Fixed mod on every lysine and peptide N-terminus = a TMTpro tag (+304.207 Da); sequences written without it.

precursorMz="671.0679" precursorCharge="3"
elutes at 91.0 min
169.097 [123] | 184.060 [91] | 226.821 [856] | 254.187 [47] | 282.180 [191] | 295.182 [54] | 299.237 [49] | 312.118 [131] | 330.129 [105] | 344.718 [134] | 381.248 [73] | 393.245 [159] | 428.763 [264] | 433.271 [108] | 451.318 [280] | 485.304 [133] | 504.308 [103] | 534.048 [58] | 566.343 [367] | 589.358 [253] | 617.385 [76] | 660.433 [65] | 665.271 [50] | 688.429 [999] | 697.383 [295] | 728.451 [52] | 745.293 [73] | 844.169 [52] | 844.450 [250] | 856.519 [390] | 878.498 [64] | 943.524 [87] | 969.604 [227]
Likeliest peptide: QVGVPALVVFMN(deam)K
ID confidence: very strong, 99%
Mods: deamidation on N12
Monoisotopic mass: 2010.1833 Da
Mass error: -0.7 ppm
Intensity explained: 59%
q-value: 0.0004
Measured neutral mass: 2010.182 Da
Residues the ladder does not order: V2-G3, P5-A6
What each peak is: 169.10 -> int PA, 282.18 -> int PAL, 381.25 -> int VPAL, 433.27 -> b1, 451.32 -> y1, 566.34 -> y2, 589.36 -> b3, 660.43 -> a4, 688.43 -> b4, 697.38 -> y3, 844.45 -> y4, 856.52 -> b6, 943.52 -> y5, 969.60 -> b7

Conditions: Peptides were generated by digestion with trypsin. The instrument in this experiment was Orbitrap Fusion Lumos.